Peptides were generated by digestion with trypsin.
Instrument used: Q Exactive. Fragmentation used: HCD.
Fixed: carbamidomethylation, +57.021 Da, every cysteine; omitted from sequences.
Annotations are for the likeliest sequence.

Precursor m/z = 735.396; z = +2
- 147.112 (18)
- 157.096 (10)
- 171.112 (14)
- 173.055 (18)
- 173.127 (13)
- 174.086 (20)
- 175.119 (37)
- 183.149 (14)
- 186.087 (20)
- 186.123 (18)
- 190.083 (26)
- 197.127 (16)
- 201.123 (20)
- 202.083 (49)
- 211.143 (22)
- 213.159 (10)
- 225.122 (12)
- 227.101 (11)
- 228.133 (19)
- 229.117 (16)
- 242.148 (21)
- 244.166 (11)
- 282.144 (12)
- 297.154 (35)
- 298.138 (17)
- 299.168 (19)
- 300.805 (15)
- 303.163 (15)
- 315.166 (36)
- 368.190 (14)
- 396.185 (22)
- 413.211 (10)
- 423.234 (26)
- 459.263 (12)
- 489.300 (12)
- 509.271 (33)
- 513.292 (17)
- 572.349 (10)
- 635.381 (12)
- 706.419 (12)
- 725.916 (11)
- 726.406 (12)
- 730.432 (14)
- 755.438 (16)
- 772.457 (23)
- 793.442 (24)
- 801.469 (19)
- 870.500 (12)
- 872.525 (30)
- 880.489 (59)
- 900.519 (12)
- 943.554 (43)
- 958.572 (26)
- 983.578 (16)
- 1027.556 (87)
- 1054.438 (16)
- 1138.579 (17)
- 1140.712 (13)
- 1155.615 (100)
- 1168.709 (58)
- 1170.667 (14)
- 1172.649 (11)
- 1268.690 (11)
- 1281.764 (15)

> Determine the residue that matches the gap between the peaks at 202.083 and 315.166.
Measured gap 113.083 versus residue mass 113.084: a match to leucine or isoleucine (L/I).

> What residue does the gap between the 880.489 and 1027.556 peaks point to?
They sit 147.067 apart, and that matches phenylalanine (F) (residue mass 147.068).

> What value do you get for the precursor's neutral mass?
1468.777 Da, from (m/z − 1.00728) × 2.

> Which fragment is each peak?
  174.086 a2
  175.119 y1
  202.083 b2
  297.154 b3-H2O
  298.138 b3-NH3
  315.166 b3
  423.234 y3
  635.381 y5
  706.419 y6
  880.489 y8
  1027.556 y9
  1138.579 y10-NH3
  1155.615 y10
  1268.690 y11

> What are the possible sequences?
NSIQFSSALVFTR (0.90)

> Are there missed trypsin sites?
Missed sites: 0.

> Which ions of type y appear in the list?
y1, y3, y5, y6, y8, y9, y10 and y11.

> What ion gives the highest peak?
The peak at m/z 1155.615 is assigned to y10, which represents the last 10 residues (QFSSALVFTR), charge 1+.